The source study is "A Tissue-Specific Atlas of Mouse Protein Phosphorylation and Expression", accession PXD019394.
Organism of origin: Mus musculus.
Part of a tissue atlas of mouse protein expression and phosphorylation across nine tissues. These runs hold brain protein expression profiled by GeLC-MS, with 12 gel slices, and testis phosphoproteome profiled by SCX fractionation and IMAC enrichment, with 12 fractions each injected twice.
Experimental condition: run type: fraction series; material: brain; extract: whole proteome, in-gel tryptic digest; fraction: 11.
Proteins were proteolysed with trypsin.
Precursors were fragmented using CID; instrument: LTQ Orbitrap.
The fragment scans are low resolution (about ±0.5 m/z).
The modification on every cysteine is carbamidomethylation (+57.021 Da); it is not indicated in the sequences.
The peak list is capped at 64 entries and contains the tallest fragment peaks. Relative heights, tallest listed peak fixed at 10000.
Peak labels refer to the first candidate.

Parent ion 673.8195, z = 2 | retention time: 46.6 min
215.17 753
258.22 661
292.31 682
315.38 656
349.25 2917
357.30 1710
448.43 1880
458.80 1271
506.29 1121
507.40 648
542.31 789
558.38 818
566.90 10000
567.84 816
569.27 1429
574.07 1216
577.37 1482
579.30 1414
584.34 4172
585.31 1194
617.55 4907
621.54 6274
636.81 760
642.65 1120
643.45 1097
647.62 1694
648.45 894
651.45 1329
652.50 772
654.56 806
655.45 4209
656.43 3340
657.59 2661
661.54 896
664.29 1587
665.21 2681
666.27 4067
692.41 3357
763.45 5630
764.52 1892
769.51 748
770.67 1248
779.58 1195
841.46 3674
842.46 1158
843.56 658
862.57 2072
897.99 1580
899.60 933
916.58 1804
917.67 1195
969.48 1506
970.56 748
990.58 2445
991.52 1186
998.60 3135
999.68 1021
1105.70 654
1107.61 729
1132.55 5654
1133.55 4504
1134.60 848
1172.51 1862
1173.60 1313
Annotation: {"506.29": "y4", "577.37": "y5 +A", "664.29": "y6 +S", "617.55": "y11++", "841.46": "b8", "357.30": "y3-H2O", "842.46": "b8 13C"}
Call: IM[Oxidation]TSSFSAMEVK - more likely than not; else ITM[Oxidation]SSFSAMEVK - less likely